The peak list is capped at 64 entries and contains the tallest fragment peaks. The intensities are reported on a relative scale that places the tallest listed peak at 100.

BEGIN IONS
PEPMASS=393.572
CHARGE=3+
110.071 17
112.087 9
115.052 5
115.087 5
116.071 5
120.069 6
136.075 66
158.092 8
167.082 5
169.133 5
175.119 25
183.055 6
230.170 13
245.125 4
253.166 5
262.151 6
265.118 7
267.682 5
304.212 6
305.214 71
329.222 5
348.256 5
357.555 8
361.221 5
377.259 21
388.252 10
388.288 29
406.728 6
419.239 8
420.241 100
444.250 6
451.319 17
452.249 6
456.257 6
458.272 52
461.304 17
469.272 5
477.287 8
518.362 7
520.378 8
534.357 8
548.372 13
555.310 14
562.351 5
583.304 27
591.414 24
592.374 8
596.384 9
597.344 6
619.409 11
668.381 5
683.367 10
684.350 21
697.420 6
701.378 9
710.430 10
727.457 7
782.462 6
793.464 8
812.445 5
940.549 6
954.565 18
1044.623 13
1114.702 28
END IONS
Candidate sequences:
#1 (tmtpro)-M(ox)LRPVSR - high
Modifications: a TMTpro tag on the N-terminus and oxidation on M1; Explained intensity: 24%; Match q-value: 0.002; Protein match: F-actin-uncapping protein LRRC16A (Carmil1, Q6EDY6); Location: 932-938; Protein's organism: Mus musculus
Ions assigned: whole tag (305.214); y4 (458.272); y1 (175.119); y6-NH3 (710.430); immonium R-NH3 (112.087); y1-NH3 (158.092); y6 (727.457); b1 (452.249); y5-NH3 (597.344); y2 (262.151); y3 (361.221); y2-NH3 (245.125)

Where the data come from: organism=Mus musculus. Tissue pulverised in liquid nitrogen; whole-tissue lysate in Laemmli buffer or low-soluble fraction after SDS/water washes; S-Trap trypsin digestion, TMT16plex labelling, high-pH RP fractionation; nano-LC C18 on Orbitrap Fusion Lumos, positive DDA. Digested with trypsin. These spectra were measured on Orbitrap Fusion Lumos.